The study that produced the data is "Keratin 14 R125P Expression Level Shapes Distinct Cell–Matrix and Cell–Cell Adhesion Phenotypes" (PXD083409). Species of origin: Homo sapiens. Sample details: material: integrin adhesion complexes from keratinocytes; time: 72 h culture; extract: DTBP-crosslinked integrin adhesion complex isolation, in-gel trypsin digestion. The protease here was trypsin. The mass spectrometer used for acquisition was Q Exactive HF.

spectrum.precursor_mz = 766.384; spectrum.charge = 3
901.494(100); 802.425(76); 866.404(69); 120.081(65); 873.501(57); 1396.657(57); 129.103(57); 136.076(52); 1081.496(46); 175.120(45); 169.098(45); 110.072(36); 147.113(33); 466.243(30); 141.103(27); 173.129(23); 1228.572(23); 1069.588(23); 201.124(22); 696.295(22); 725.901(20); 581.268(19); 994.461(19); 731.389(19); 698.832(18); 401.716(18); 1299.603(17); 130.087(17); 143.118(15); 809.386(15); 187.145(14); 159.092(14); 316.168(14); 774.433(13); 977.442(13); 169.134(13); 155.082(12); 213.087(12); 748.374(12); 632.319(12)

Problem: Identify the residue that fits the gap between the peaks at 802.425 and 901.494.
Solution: The difference is 99.069, which corresponds to valine (V), residue mass 99.068.

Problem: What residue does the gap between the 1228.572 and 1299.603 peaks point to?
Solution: A residue mass of 71.037, that of alanine (A), matches the observed gap of 71.031.

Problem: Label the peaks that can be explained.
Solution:
- b8, 901.494
- b7, 802.425
- y8, 866.404
- imm F, 120.081
- a8, 873.501
- y13, 1396.657
- imm Y, 136.076
- y10, 1081.496
- y1, 175.120
- int(PA), 169.098
- y4, 466.243
- int(PA-CO), 141.103
- y11, 1228.572
- b10, 1069.588
- y6, 696.295
- y5, 581.268
- y9, 994.461
- b6, 731.389
- y13^2, 698.832
- b7^2, 401.716
- y12, 1299.603
- y7, 809.386
- int(PAF), 316.168
- a7, 774.433
- y9-NH3, 977.442
- b5, 632.319

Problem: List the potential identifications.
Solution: QRPYSVAVPAFSQGLDDYGAR
Confidence in the match: 0.99

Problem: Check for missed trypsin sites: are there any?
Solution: No missed cleavages.

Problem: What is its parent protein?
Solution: BAR/IMD domain-containing adapter protein 2 (BAIAP2, Q9UQB8), residues 488 to 508.

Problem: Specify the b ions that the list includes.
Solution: b5, b6, b7, b8 and b10.